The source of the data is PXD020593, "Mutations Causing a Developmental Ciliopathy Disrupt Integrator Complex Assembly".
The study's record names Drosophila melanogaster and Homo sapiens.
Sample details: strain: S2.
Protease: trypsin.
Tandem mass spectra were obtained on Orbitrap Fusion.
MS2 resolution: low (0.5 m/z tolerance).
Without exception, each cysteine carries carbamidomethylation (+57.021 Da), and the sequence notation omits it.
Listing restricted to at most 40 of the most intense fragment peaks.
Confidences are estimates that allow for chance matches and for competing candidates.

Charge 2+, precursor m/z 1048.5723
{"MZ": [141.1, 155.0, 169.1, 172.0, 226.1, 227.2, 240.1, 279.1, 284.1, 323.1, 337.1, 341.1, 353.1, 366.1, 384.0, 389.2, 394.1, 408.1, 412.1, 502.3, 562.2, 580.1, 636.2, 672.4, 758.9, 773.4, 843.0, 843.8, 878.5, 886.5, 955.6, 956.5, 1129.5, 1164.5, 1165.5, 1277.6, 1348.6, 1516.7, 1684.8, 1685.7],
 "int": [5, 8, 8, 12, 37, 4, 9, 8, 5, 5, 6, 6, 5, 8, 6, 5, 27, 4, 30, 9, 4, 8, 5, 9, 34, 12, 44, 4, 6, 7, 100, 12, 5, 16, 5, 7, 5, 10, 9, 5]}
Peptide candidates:
1) GEPGAPAPAALDYLTGILITR (confident, 99%)
Mods: none
Error: -0.6 ppm
Bond coverage: 13 of 20
Fragment annotation:
b2-H2O: 169.1
b3: 284.1
b4-H2O: 323.1
b4: 341.1
a5: 384.0
y3: 389.2
b5-H2O: 394.1
b5: 412.1
y4: 502.3
b7-H2O: 562.2
b7: 580.1
y6: 672.4
y14^2: 758.9
y7: 773.4
y16^2: 843.0
y17^2: 878.5
y8: 886.5
y19^2: 955.6
y10: 1164.5
y10 isotope: 1165.5
y11: 1277.6
y12: 1348.6
y14: 1516.7
y16: 1684.8
y16 isotope: 1685.7